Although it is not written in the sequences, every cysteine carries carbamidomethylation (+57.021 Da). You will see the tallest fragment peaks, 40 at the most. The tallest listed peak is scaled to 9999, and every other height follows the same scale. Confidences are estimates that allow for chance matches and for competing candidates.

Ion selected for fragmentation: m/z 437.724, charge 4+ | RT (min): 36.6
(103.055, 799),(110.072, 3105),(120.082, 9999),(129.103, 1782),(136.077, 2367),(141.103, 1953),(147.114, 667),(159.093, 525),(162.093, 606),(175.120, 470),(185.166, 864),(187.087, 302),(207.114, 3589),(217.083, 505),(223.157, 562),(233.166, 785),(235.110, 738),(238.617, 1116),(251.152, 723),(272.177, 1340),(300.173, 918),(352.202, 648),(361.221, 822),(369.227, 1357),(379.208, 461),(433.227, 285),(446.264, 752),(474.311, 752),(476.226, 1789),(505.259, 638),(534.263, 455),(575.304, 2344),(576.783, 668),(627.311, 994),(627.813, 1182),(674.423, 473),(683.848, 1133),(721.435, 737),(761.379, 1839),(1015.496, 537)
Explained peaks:
ion	m/z
y1 +K	147.11
y8	1015.50
y9++ +H	576.78
y10++ +T	627.31
y11++ +I	683.85
y12+++ +F	505.26
y13+++ +S	534.26
b2 +FS	235.11
y1-H2O	129.10
a2	207.11
int HL-CO	223.16
int HL	251.15
int ITH	352.20
int HLQ	379.21
H immonium	110.07
F immonium	120.08
y10++ M+1	627.81
Likeliest peptide: FSFITHLQDKHCSK
ID confidence: 0.99
Close rivals: none close
PTMs: only the fixed ones | Formula: C78H118N22O22S | Calculated monoisotopic mass: 1746.8512 Da | Explained intensity: 54% | Organism: Homo sapiens | Observed mass: 1746.867 Da | Order not fixed by the main ion series: L7-S13

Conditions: The biological material was derived from Homo sapiens. Sample conditions: extract: whole proteome; method: triplex SILAC (light/medium/heavy), basic reversed-phase fractionation, Q Exactive; silac mix: light DMSO, medium lenalidomide 1 uM, heavy lenalidomide 10 uM; fraction: 23. enzyme=trypsin. Fragmentation was done with HCD.